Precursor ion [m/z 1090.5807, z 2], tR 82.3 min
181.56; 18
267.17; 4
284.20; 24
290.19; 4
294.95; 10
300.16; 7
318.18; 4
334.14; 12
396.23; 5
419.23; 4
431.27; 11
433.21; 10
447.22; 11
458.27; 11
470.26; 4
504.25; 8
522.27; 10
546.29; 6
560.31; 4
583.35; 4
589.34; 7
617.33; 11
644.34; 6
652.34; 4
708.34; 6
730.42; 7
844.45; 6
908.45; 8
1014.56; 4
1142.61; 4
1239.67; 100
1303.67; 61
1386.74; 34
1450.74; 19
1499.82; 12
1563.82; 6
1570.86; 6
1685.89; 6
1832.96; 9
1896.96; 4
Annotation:
522.27,y_4
708.34,y_6 +AD
908.45,y_8 +TV
1303.67,y_11 +PQK(ac)
652.34,y_11^2+
1450.74,y_12 +F
1563.82,y_13 +L
1896.96,y_16 +FDA
284.20,b_2 +LK(ac)
431.27,b_3 +F
546.29,b_4 +D
617.33,b_5 +A
730.42,b_6 +L
458.27,y_4-CH4SO
644.34,y_6-CH4SO
844.45,y_8-CH4SO
1014.56,y_9-CH4SO
1142.61,y_10-CH4SO
1239.67,y_11-CH4SO
1386.74,y_12-CH4SO
1499.82,y_13-CH4SO
1570.86,y_14-CH4SO
1685.89,y_15-CH4SO
1832.96,y_16-CH4SO
267.17,b_2-NH3
589.34,a_5
300.16,int DAL
334.14,int FDA
396.23,int PQK(ac)
433.21,int K(ac)FD
447.22,int FDAL
504.25,int K(ac)FDA
Putative IDs: {"LK(ac)FDALFPQK(ac)TVADTVM(ox)R": 0.90}
Modified residues: acetylation on K2, acetylation on K10 and oxidation on M17 | Elemental formula: C99H158N24O29S | Calculated monoisotopic mass: 2179.1347 Da | Error: +5.6 ppm | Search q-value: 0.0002 | From protein: Asparagine synthetase [glutamine-hydrolyzing] 1 (ASN1, P49089) | Species: Saccharomyces cerevisiae | Neutral mass: 2179.147 Da | Residues the ladder does not order: L1-K2, P8-K10, T11-V12, A13-D14, T15-R18

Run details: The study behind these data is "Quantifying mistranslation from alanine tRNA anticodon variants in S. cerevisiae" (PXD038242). Sample species: Saccharomyces cerevisiae. Recorded for this sample: material: cells; medium: medium lacking leucine and uracil. Enzyme: trypsin. Acquired on Orbitrap Eclipse with HCD.